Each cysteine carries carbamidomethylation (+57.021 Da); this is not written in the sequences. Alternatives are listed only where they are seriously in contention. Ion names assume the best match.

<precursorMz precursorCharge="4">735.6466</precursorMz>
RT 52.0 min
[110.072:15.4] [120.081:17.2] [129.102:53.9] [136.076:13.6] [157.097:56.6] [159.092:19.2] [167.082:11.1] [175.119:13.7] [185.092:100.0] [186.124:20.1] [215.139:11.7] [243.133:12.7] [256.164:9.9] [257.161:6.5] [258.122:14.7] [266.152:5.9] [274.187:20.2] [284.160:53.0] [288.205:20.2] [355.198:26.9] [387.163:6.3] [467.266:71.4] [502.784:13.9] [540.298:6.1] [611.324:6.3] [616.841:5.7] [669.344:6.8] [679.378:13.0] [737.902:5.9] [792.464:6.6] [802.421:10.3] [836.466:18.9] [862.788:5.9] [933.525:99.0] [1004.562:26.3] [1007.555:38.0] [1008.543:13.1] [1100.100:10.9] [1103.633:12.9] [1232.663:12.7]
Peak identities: 175.119 is y1 | 274.187 is y2 | 611.324 is y5 | 836.466 is y7 | 933.525 is y8 | 467.266 is y8++ | 1004.562 is y9 | 502.784 is y9++ | 1103.633 is y10 | 1232.663 is y11 | 616.841 is y11++ | 737.902 is y13++ | 802.421 is y14++ | 1007.555 is y18++ | 1100.100 is y20++ | 185.092 is b2 | 284.160 is b3 | 355.198 is b4 | 257.161 is y2-NH3 | 167.082 is b2-H2O | 266.152 is b3-H2O | 157.097 is a2 | 256.164 is a3 | 186.124 is GK internal | 215.139 is IE-CO internal | 243.133 is IE internal | 258.122 is AW internal | 387.163 is AWE internal | 669.344 is PLSIEE internal | 110.072 is imm. H | 159.092 is imm. W
Likeliest peptide: [Acetyl]-AAVAWEAGKPLSIEEIEVAPPKAHEVR (0.85)
Elemental formula: C133H211N35O40
Matched intensity: 83%
Bonds covered: 15 of 26
Species: Homo sapiens
Precursor neutral mass: 2938.557 Da
Order not fixed by the main ion series: A1-A2, W5-A7, G8-K9, P10-I13, E15-I16, P21-K22, A23-E25

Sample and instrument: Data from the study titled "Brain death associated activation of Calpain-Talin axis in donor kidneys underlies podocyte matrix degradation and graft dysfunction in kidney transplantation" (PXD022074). The sample was obtained from Homo sapiens. Sample details: run type: fraction series; material: kidney cortex biopsy, pooled; fraction: gel slice 16. Digestion was done with trypsin. Data acquired on Q Exactive HF.